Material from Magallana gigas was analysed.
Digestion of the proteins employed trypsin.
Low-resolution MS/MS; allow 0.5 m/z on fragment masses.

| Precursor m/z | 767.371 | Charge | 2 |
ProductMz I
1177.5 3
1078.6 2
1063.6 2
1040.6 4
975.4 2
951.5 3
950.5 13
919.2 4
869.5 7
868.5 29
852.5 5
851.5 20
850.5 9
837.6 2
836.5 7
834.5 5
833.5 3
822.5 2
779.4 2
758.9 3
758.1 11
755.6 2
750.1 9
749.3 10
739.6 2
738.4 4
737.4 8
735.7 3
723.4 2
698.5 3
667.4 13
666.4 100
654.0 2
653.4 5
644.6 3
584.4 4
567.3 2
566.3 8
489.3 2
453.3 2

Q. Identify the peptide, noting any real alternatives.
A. EVQNLNGIPC[+57.0215]FDK
Probability: 0.99

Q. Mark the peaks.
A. 453.3 = b4-H2O, 566.3 = b5-H2O, 584.4 = b5, 653.4 = y11++, 666.4 = y5, 667.4 = y5 isotope, 698.5 = b6, 737.4 = b7-H2O, 758.1 = precursor-H2O++, 779.4 = y6, 836.5 = y7, 837.6 = y7 isotope, 850.5 = b8-H2O, 851.5 = b8-NH3, 852.5 = b8-NH3 isotope, 868.5 = b8, 869.5 = b8 isotope, 950.5 = y8, 951.5 = y8 isotope, 1063.6 = y9

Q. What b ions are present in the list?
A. b5, b6 and b8.

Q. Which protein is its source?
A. 28S ribosomal protein S30, mitochondrial (CGI_10026988, K1QT41), residues 123 to 135; the same sequence is also encoded elsewhere (other genes: 1).